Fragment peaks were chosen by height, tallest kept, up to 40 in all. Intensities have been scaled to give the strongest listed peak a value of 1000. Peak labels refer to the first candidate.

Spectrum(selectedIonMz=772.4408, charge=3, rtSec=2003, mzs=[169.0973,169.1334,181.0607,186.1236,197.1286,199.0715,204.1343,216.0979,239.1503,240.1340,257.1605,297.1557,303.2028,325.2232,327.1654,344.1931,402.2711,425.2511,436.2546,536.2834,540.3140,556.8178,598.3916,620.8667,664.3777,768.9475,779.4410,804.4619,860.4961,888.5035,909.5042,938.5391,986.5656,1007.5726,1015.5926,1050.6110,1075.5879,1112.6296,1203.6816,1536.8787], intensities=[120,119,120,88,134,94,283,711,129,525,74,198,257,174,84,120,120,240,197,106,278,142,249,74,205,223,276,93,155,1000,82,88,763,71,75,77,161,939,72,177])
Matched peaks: 204.1343 = y2, 303.2028 = y3, 402.2711 = y4, 598.3916 = y6, 1112.6296 = y12, 556.8178 = y12²⁺, 620.8667 = y13²⁺, 1536.8787 = y16, 768.9475 = y16²⁺, 804.4619 = y17²⁺, 888.5035 = y19²⁺, 986.5656 = y21²⁺, 1050.6110 = y22²⁺, 216.0979 = b2, 344.1931 = b3, 540.3140 = b5, 779.4410 = b8, 1075.5879 = b11, 1203.6816 = b12, 186.1236 = y2-H2O, 199.0715 = b2-NH3, 327.1654 = b3-NH3, 169.0973 = internal PA, 169.1334 = internal PV-CO, 197.1286 = internal PV, 240.1340 = internal PAA, 257.1605 = internal QK, 297.1557 = internal PAQ, 325.2232 = internal KPV, 425.2511 = internal PAQK, 436.2546 = internal PVPAA, 536.2834 = internal PAAPAQ
Plausible peptides:
- SQKPVPAAPAQKPGTSTAPVVVGK (prob. 99%)
Modified residues: none
Formula: C103H175N29O31
Calculated mass: 2314.3009 Da
Explained intensity: 90%
Cleavages seen: 11 of 23
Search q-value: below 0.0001
Species: Mus musculus
Neutral mass: 2314.301 Da
Residues the ladder does not order: S1-Q2, P4-V5, P6-A7, P9-Q11, P13-A18, P19-V20, G23-K24

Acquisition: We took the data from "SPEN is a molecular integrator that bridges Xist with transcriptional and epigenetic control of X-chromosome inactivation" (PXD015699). Species sampled: Mus musculus. Experimental condition: material: nuclear extract; extract: GFP-trap immunoprecipitate. The protease used was trypsin. The spectra come from Q Exactive HF-X, and fragmentation was by HCD.